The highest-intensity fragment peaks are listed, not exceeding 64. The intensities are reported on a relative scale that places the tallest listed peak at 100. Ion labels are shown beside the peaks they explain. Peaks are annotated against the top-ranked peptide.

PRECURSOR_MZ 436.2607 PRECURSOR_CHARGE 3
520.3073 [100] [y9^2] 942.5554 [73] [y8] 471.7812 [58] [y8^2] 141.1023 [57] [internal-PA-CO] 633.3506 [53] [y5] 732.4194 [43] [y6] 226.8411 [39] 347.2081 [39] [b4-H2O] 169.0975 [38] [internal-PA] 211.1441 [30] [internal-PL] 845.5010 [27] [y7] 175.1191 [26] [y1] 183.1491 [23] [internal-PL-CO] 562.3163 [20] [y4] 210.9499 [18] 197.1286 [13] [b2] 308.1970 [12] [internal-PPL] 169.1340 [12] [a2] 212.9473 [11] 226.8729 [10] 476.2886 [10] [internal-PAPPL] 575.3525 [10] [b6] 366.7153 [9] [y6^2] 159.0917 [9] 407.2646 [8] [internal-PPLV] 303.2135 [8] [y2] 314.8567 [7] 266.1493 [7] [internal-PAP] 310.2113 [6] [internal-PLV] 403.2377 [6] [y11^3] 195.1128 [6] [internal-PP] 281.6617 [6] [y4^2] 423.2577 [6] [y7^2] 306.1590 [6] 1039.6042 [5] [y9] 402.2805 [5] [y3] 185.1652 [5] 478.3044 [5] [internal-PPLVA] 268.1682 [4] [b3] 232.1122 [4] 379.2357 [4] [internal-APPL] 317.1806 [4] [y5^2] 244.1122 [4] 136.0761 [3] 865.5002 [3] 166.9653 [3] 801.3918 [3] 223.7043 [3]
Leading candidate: VPAPPLVAC(cam)VKR (prob. 0.99)
Modifications: carbamidomethylation on C9
Theoretical neutral mass: 1305.7591 Da
Cleavages seen: 11 of 11
Precursor neutral mass: 1305.760 Da
Termini: one end was not made by the enzyme
Order taken from the database: none

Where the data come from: organism=Equus caballus. Conditions of this sample: health: non-pregnant; time: day 14 post-ovulation. Digestion of the proteins employed trypsin. Acquired with HCD fragmentation.